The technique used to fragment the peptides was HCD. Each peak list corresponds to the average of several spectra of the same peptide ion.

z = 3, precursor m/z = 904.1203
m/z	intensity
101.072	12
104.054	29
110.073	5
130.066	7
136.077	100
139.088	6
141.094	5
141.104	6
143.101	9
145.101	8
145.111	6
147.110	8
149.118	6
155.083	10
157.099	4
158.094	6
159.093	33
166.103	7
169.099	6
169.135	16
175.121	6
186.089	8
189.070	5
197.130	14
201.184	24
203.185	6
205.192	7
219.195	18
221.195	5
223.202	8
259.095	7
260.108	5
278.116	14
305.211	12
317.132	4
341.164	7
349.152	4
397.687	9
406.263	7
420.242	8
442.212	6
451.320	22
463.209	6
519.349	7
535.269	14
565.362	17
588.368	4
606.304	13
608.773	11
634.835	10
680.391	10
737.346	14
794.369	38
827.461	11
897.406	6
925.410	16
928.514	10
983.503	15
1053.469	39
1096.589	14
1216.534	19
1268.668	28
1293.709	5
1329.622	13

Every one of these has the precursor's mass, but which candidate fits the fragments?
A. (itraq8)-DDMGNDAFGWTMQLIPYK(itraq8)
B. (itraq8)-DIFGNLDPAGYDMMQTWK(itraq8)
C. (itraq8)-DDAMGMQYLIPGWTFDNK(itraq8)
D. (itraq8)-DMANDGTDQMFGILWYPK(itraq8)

(itraq8)-DDAMGMQYLIPGWTFDNK(itraq8), listed as C. b and y ions with a match: 3 for A, 3 for B, 16 for C and 2 for D.

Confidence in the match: confident, 99%
Ions assigned: [(101.072, "Q immonium"), (104.054, "M immonium"), (136.077, "Y immonium"), (155.083, "int. PG"), (159.093, "W immonium"), (189.070, "int. MG"), (260.108, "int. MQ"), (305.211, "cleaved tag"), (317.132, "int. GMQ"), (341.164, "int. PGW"), (420.242, "b1"), (442.212, "int. PGWT"), (451.320, "y1"), (535.269, "b2"), (565.362, "y2"), (606.304, "b3"), (634.835, "y8^2+"), (680.391, "y3"), (737.346, "b4"), (794.369, "b5"), (827.461, "y4"), (897.406, "a6"), (925.410, "b6"), (928.514, "y5"), (1053.469, "b7"), (1216.534, "b8"), (1268.668, "y8"), (1329.622, "b9")]